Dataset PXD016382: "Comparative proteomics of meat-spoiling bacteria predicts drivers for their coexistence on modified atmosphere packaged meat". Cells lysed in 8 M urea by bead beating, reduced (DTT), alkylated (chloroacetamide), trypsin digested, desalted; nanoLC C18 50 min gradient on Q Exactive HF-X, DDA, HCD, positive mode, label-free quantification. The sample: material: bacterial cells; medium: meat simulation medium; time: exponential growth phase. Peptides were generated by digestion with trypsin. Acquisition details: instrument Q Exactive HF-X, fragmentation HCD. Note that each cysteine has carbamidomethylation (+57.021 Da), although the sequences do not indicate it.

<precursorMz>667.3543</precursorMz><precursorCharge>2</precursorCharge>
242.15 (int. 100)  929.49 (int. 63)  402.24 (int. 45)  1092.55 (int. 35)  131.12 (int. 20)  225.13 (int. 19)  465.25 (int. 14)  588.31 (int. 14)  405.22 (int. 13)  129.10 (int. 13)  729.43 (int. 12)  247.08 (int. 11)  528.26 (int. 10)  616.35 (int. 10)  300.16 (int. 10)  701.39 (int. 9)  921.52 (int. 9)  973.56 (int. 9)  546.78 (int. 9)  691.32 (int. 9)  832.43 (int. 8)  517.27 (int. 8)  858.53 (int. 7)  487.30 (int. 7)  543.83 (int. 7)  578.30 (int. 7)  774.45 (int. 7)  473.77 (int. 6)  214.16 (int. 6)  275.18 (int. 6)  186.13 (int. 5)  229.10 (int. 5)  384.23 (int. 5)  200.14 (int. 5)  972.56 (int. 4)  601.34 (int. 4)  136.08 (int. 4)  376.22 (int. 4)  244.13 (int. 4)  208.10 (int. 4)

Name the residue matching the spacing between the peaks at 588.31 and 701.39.
Observed difference: 113.08. Matching residue: leucine or isoleucine (L/I). Residue mass: 113.08.

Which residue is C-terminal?
Lysine, i.e. K.

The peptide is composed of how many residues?
The peptide is 12 residues long.

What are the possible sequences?
IQYPMIADPTGK [0.99]

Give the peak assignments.
ion	m/z
y4	402.24
y5 +D	517.27
y6 +A	588.31
y7 +I	701.39
y8 +M	832.43
y9 +P	929.49
y9²⁺	465.25
y10 +Y	1092.55
y10²⁺	546.78
b2 +IQ	242.15
b3 +Y	405.22
y1-H2O	129.10
y2-H2O	186.13
y4-H2O	384.23
b2-NH3	225.13
a2	214.16
int(PM)	229.10
int(IAD)	300.16
int(PMIAD)	528.26
imm Y	136.08

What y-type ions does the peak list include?
y4, y5, y6, y7, y8, y9 and y10.

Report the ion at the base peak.
That's b2 at m/z 242.15, in other words the first 2 residues (IQ), charge 1+.